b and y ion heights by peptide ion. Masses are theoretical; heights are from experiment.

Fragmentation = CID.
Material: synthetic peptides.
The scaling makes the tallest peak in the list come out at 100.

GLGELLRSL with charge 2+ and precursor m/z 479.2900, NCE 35
171.113 -> 11 b2
219.134 -> 26 y2
228.134 -> 6 b3
301.205 -> 2 y5^2
357.177 -> 25 b4
370.227 -> 5 b7^2
375.235 -> 66 y3
394.237 -> 15 y7^2
413.743 -> 17 b8^2
450.779 -> 3 y8^2
470.261 -> 100 b5
488.319 -> 71 y4
583.345 -> 36 b6
601.403 -> 56 y5
730.446 -> 8 y6
739.446 -> 51 b7
787.467 -> 63 y7
826.478 -> 16 b8

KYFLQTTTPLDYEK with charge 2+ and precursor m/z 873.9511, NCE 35
276.155 -> 4 y2
292.166 -> 4 b2
439.234 -> 44 b3
441.740 -> 3 b7^2
492.263 -> 1 b8^2
534.266 -> 7 y9^2
540.790 -> 1 b9^2
552.318 -> 22 b4
554.246 -> 17 y4
597.332 -> 2 b10^2
598.296 -> 2 y10^2
654.838 -> 4 y11^2
667.330 -> 4 y5
680.377 -> 17 b5
728.372 -> 6 y12^2
736.377 -> 4 b12^2
764.383 -> 100 y6
781.424 -> 16 b6
800.898 -> 10 b13^2
809.904 -> 17 y13^2
865.430 -> 64 y7
882.472 -> 6 b7
966.478 -> 55 y8
983.520 -> 46 b8
1067.526 -> 89 y9
1080.572 -> 2 b9
1193.656 -> 13 b10
1195.584 -> 34 y10
1308.668 -> 84 y11
1455.737 -> 35 y12
1471.747 -> 10 b12
1600.789 -> 14 b13
1618.800 -> 17 y13

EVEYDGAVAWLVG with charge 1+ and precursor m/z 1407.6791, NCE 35
764.310 -> 2 b7
863.378 -> 8 b8
934.415 -> 11 b9
1050.526 -> 1 y10
1120.495 -> 29 b10
1179.568 -> 1 y11
1233.579 -> 62 b11
1332.647 -> 100 b12

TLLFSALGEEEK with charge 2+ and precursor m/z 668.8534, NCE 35
215.139 -> 22 b2
276.155 -> 3 y2
328.223 -> 28 b3
388.195 -> 1 y7^2
405.198 -> 9 y3
431.711 -> 1 y8^2
475.292 -> 16 b4
505.245 -> 2 y9^2
534.241 -> 21 y4
562.324 -> 50 b5
591.262 -> 100 y5
618.330 -> 2 y11^2
633.361 -> 19 b6
704.346 -> 40 y6
746.445 -> 37 b7
775.383 -> 32 y7
803.466 -> 8 b8
862.415 -> 85 y8
932.509 -> 9 b9
1009.484 -> 87 y9
1061.551 -> 5 b10
1122.568 -> 73 y10
1190.594 -> 8 b11

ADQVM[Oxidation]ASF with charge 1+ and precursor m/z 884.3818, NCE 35
324.155 -> 1 y3
414.198 -> 4 b4
471.191 -> 27 y4
561.234 -> 28 b5
570.259 -> 11 y5
632.271 -> 86 b6
698.318 -> 8 y6
719.303 -> 100 b7

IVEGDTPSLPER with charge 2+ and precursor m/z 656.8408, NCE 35
213.160 -> 7 b2
342.202 -> 4 b3
399.224 -> 2 b4
401.214 -> 100 y3
486.243 -> 1 y9^2
514.251 -> 16 b5
550.765 -> 39 y10^2
600.299 -> 6 y11^2
601.330 -> 3 y5
615.298 -> 30 b6
698.383 -> 57 y6
799.383 -> 21 b8
912.467 -> 65 b9
914.458 -> 6 y8
971.479 -> 25 y9
1100.522 -> 46 y10
1138.563 -> 3 b11

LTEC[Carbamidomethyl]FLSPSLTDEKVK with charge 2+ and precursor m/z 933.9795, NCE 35
374.276 -> 2 y3
503.319 -> 9 y4
504.212 -> 5 b4
618.346 -> 5 y5
651.281 -> 7 b5
719.393 -> 13 y6
762.392 -> 17 y13^2
764.365 -> 7 b6
826.914 -> 12 y14^2
832.477 -> 4 y7
851.397 -> 9 b7
877.438 -> 8 y15^2
919.509 -> 7 y8
1016.562 -> 100 y9
1035.482 -> 1 b9
1103.594 -> 86 y10
1148.566 -> 3 b10
1216.678 -> 32 y11
1249.613 -> 2 b11
1363.747 -> 12 y12
1364.640 -> 11 b12
1493.683 -> 2 b13
1523.777 -> 3 y13
1621.778 -> 1 b14
1720.846 -> 4 b15

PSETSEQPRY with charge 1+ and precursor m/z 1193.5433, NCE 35
415.182 -> 5 b4
435.235 -> 14 y3
563.294 -> 51 y4
631.257 -> 2 b6
692.336 -> 6 y5
759.316 -> 18 b7
779.368 -> 11 y6
856.368 -> 1 b8
880.416 -> 100 y7
1009.458 -> 8 y8
1012.469 -> 48 b9
1096.491 -> 8 y9

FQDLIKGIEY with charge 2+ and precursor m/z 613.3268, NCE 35
182.081 -> 14 y1
276.134 -> 8 b2
311.124 -> 5 y2
391.161 -> 5 b3
418.250 -> 1 y7^2
458.269 -> 11 b8^2
475.763 -> 10 y8^2
481.229 -> 3 y4
504.245 -> 5 b4
522.790 -> 100 b9^2
539.793 -> 5 y9^2
617.329 -> 2 b5
722.408 -> 6 y6
745.424 -> 3 b6
835.492 -> 3 y7
915.530 -> 14 b8
950.519 -> 19 y8
1044.572 -> 27 b9

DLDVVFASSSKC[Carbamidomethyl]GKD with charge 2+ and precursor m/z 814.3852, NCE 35
229.118 -> 1 b2
262.140 -> 2 y2
319.161 -> 4 y3
344.145 -> 47 b3
391.179 -> 1 y7^2
443.214 -> 35 b4
470.214 -> 2 y9^2
479.192 -> 16 y4
542.282 -> 24 b5
543.748 -> 13 y10^2
575.293 -> 2 b11^2
593.282 -> 8 y11^2
607.287 -> 11 y5
642.816 -> 16 y12^2
655.308 -> 2 b12^2
689.350 -> 17 b6
694.319 -> 16 y6
700.330 -> 29 y13^2
747.867 -> 12 b14^2
756.872 -> 59 y14^2
760.388 -> 25 b7
781.351 -> 29 y7
847.420 -> 10 b8
868.383 -> 48 y8
934.452 -> 2 b9
939.420 -> 54 y9
1021.484 -> 2 b10
1086.488 -> 100 y10
1149.579 -> 6 b11
1185.557 -> 40 y11
1284.625 -> 4 y12
1309.609 -> 9 b12
1366.631 -> 9 b13
1399.652 -> 2 y13

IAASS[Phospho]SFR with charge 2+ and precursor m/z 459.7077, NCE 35
175.119 -> 8 y1
185.128 -> 44 b2
256.166 -> 15 b3
322.187 -> 8 y2
332.129 -> 1 y5^2
343.198 -> 7 b4
367.647 -> 11 y6^2
403.166 -> 5 y7^2
409.219 -> 1 y3
576.218 -> 14 y4
597.228 -> 1 b6
663.250 -> 29 y5
734.287 -> 100 y6
744.296 -> 4 b7
805.324 -> 12 y7